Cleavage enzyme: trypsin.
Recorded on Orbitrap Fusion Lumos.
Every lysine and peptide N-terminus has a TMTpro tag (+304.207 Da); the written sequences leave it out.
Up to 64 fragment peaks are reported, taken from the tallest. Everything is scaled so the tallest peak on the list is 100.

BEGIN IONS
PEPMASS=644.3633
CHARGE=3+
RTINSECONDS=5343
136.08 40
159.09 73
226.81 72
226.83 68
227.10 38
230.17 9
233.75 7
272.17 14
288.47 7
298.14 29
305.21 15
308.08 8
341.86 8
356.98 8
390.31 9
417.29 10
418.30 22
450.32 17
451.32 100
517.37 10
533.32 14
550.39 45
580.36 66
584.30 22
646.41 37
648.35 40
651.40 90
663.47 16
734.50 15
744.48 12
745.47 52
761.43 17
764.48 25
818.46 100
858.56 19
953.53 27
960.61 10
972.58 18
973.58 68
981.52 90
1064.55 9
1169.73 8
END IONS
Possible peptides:
- IDDLGYWLAEK, probability 99%
Elemental formula: C78[13C]14H141N15[15N]4O25 | Calculated mass: 1930.0697 Da | Mass error: -0.8 ppm | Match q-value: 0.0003 | Neutral mass: 1930.068 Da | Residues the ladder does not order: none
Ion assignments: imm(Y) = 136.08; imm(W) = 159.09; whole tag = 305.21; a1 = 390.31; b1 = 418.30; y1 = 451.32; b2 = 533.32; y2 = 580.36; b3 = 648.35; y3 = 651.40; b4 = 761.43; y4 = 764.48; b5 = 818.46; a6 = 953.53; b6 = 981.52
Likely also present: IVEVLDPEALVK, charge 3, m/z 645.07; its peaks: b2 = 517.37; y2 = 550.39; b3 = 646.41; y3 = 663.47; y4 = 734.50; b4 = 745.47; b5 = 858.56; b6 = 973.58